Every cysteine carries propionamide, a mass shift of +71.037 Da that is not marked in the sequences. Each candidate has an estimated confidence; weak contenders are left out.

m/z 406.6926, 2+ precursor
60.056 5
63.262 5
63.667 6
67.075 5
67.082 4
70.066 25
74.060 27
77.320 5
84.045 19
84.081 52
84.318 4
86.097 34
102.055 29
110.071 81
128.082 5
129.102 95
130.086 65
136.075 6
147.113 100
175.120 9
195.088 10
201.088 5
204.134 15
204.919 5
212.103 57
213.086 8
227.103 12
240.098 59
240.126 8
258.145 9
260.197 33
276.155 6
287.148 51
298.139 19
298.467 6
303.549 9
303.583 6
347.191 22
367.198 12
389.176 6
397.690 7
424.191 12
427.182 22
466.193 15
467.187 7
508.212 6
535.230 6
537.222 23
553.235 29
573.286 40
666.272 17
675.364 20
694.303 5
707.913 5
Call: [-17.0265]-QQPEAEK, near certain, 98%
PTMs: cyclisation to pyroglutamate on the N-terminus
Formula: C34H53N9O14
Calculated mass: 811.3712 Da
Precursor error: -0.7 ppm
Explained intensity: 63%
Bond coverage: 4 of 6
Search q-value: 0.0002
Protein's organism: Bos taurus
Interpreted peaks: 147.113 is y1, 276.155 is y2, 347.191 is y3, 573.286 is y5, 287.148 is y5²⁺, 240.098 is b2, 466.193 is b4, 666.272 is b6, 129.102 is y1-H2O, 130.086 is y1-NH3, 258.145 is y2-H2O, 84.045 is a1, 212.103 is a2, 397.690 is parent-H2O²⁺, 201.088 is EA internal, 227.103 is PE internal, 298.139 is PEA internal, 427.182 is PEAE internal, 70.066 is Imm-P, 84.081 is Imm-K-NH3, 102.055 is Imm-E

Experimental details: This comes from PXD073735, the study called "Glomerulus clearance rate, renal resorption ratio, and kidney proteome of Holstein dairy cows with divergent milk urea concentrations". Source species: Bos taurus. Sample conditions: strain: German Holstein; material: kidney cortex and medulla; medium: total mixed ration, 15% crude protein. Enzymatic digestion was performed using trypsin. MS used: Q Exactive HF.